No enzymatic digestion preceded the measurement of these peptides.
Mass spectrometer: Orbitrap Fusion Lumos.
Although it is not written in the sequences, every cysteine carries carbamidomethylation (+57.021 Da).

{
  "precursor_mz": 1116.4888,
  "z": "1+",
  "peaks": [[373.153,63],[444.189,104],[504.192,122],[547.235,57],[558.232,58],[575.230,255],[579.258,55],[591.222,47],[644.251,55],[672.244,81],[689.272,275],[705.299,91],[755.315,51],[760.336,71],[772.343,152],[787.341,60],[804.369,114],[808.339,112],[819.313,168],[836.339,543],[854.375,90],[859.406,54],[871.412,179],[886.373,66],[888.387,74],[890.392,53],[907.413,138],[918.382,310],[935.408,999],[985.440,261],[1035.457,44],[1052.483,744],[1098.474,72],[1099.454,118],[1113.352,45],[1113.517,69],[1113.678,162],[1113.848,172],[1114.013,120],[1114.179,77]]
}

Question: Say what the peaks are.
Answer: 760.336 = y6 | 888.387 = y7 +Q | 985.440 = y8 +P | 504.192 = b4 | 575.230 = b5 +A | 689.272 = b6 +N | 836.339 = b7 +F | 935.408 = b8 +V | 672.244 = b6-NH3 | 772.343 = b7-CH4SO | 819.313 = b7-NH3 | 871.412 = b8-CH4SO | 918.382 = b8-NH3 | 547.235 = a5 | 808.339 = a7 | 907.413 = a8 | 1052.483 = p-CH4SO | 1098.474 = p-H2O | 1099.454 = p-NH3 | 373.153 = int PQM(ox) | 444.189 = int PQM(ox)A | 558.232 = int PQM(ox)AN | 705.299 = int PQM(ox)ANF

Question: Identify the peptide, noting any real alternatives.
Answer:
1. MPQM(ox)ANFVY: 90%
2. M(ox)PQMANFVY: 10%
These differ only in where the modification sits.

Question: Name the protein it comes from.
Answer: RNA helicase aquarius (AQR, O60306, Homo sapiens), residues 1358 to 1366.

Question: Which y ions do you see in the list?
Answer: y6, y7 and y8.